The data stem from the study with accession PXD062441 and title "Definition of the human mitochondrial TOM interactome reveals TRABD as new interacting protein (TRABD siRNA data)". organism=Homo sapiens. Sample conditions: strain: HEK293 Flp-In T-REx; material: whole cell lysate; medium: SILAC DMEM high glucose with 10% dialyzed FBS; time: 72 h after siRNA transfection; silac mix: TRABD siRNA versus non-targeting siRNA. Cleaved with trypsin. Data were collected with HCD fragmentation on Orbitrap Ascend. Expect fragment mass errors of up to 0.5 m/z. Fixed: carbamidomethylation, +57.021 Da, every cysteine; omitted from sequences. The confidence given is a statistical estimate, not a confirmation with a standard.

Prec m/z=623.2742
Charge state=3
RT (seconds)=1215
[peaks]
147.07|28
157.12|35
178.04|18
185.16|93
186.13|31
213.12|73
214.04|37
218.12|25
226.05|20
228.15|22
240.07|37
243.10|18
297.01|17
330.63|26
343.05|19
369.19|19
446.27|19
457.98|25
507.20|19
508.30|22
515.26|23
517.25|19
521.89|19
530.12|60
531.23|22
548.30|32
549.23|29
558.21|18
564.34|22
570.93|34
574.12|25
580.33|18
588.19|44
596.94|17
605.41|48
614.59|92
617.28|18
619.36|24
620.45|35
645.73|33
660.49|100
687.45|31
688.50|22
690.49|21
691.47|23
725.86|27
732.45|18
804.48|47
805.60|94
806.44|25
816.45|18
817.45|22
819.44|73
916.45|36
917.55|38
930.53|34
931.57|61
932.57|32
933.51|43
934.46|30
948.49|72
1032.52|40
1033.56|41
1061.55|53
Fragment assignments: 185.16 -> y1 +R(+10.01); 369.19 -> y3 +LA; 660.49 -> y6 +PGH; 330.63 -> y6(2+); 507.20 -> y9(2+) +CGK(+8.01); 564.34 -> y10(2+) +N; 645.73 -> y11(2+) +Y; 725.86 -> y12(2+) +C; 580.33 -> y14(3+) +QC; 508.30 -> b7(2+); 617.28 -> prec-H2O(3+)
Candidate: EQCCYNCGK(+8.01)PGHLAR(+10.01)
Posterior probability: 99%
Mods: a heavy SILAC label on K9 and a heavy SILAC label on R15 | Formula: C62[13C]12H116N20[15N]6O24S3 | Precursor mass error: -1.9 ppm | Bonds covered: 9 of 14 | Protein match: CCHC-type zinc finger nucleic acid binding protein (CNBP, P62633) | Protein's organism: Homo sapiens | Neutral mass: 1866.801 Da | Order taken from the database: Q2-C3, G8-K9, P10-H12, L13-A14